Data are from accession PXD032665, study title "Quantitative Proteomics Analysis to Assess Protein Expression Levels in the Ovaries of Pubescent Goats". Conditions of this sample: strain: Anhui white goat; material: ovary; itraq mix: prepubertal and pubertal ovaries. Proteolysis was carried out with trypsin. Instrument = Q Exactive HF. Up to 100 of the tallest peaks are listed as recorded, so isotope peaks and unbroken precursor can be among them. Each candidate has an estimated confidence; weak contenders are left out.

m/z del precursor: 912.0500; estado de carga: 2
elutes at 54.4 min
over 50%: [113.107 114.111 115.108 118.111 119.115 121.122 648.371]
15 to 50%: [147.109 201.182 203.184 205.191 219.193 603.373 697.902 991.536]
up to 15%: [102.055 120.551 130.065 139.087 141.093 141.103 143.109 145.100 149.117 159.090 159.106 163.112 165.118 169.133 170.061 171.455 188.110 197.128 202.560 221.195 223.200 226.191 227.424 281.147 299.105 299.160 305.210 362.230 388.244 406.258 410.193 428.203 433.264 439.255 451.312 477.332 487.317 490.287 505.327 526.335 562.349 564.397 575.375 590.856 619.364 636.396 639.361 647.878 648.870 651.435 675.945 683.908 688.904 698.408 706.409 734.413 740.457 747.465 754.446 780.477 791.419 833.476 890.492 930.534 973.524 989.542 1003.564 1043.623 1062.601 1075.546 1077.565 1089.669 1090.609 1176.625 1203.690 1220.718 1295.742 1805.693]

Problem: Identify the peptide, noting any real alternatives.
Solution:
1) (itraq8)-QGLMPVLESLK(itraq8) (confidence 0.99)

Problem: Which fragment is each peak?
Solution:
m/z 451.312: y1 +K(itraq8)
m/z 564.397: y2 +L
m/z 651.435: y3 +S
m/z 780.477: y4 +E
m/z 1089.669: y7 +PVL
m/z 1220.718: y8 +M
m/z 433.264: b1 +(itraq8)-Q
m/z 490.287: b2 +G
m/z 603.373: b3 +L
m/z 734.413: b4 +M
m/z 930.534: b6 +PV
m/z 1043.623: b7 +L
m/z 1203.690: y8-NH3
m/z 575.375: a3
m/z 102.055: imm. E
m/z 305.210: cleaved tag
m/z 113.107: tag reporter
m/z 114.111: tag reporter
m/z 115.108: tag reporter
m/z 118.111: tag reporter
m/z 119.115: tag reporter
m/z 121.122: tag reporter

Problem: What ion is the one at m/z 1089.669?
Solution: The m/z 1089.669 peak is y7, meaning the last 7 residues (PVLESLK), charge 1+.